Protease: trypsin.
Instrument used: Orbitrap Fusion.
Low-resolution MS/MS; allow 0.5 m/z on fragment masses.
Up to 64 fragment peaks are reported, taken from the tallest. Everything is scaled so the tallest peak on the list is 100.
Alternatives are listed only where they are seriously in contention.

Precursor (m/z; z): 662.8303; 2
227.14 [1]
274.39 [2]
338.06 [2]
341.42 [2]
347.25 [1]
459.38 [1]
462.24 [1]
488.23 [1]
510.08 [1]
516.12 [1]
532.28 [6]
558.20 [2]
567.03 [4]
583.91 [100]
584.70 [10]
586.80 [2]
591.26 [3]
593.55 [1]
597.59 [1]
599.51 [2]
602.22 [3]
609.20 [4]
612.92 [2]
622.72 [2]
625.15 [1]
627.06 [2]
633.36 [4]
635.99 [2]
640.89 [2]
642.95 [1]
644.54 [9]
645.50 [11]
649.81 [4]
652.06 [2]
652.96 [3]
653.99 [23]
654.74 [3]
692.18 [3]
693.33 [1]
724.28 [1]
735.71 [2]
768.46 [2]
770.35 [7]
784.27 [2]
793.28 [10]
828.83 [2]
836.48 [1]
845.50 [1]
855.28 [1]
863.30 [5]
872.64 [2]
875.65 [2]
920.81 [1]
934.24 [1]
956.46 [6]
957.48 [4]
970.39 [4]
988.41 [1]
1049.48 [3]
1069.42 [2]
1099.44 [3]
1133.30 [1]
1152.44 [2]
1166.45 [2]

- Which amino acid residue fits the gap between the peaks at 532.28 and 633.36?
  The observed gap, 101.08, agrees with the residue mass of threonine (T), 101.05.

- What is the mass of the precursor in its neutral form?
  From (m/z − 1.00728) × 2 we get 1323.646 Da.

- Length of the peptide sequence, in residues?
  Residue count: 11.

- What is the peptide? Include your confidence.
  GTPIYTTEWTR
ID confidence: near certain, 99%

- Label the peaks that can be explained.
  591.26 y4
692.18 y5
793.28 y6
956.46 y7
1069.42 y8
583.91 y9^2
532.28 b5
633.36 b6
863.30 b8
1049.48 b9
653.99 p-18^2
693.33 y5 M+1
957.48 y7 M+1

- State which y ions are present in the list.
  y4, y5, y6, y7, y8 and y9.

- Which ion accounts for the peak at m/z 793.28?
  m/z 793.28 corresponds to y6, i.e. the last 6 residues (TTEWTR), charge 1+.

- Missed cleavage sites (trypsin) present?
  No, none.

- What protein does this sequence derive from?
  Protein LOW PSII ACCUMULATION 1, chloroplastic (KP509_32G001900, A0A8T2QRW6), residues 361 to 371.